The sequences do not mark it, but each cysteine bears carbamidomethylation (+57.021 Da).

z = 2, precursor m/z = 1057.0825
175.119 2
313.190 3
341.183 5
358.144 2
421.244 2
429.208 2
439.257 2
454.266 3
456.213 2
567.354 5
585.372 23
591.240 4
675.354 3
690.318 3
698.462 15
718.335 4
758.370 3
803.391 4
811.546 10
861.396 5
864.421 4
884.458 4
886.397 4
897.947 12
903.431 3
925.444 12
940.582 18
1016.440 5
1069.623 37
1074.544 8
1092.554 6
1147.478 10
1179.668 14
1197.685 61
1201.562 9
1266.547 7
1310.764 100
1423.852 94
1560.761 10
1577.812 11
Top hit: DFSPSGVILQEEILPLVTR, confident, 99%
Precursor mass error: +1.8 ppm
Bond coverage: 10 of 18
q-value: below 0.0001
Stretches of unproven order: D1-G6, P15-T18
Fragment matches: 1310.76 is y(11) | 1423.85 is y(12) | 1197.69 is y(10) | 1069.62 is y(9) | 585.37 is y(5) | 940.58 is y(8) | 698.46 is y(6) | 1179.67 is y(10)-H2O | 811.55 is y(7) | 341.18 is internal PSGV | 567.35 is internal PSGVIL | 803.39 is b(8) | 591.24 is b(6) | 454.27 is internal PSGVI | 175.12 is y(1)

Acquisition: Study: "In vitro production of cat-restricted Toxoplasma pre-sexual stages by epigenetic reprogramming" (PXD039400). Species listed for the study: Homo sapiens and Toxoplasma gondii RH. Experimental condition: strain: RH AP2XII-1 mAID / AP2XI-2 mAID; material: infected human foreskin fibroblast cells; genotype: AP2XII-1 and AP2XI-2 conditional double knockdown (auxin-inducible degron); treatment: indole-3-acetic acid (AP2 depletion); time: 48 h; medium: DMEM with 10% fetal bovine serum. Enzyme: trypsin. Data acquired on Q Exactive HF.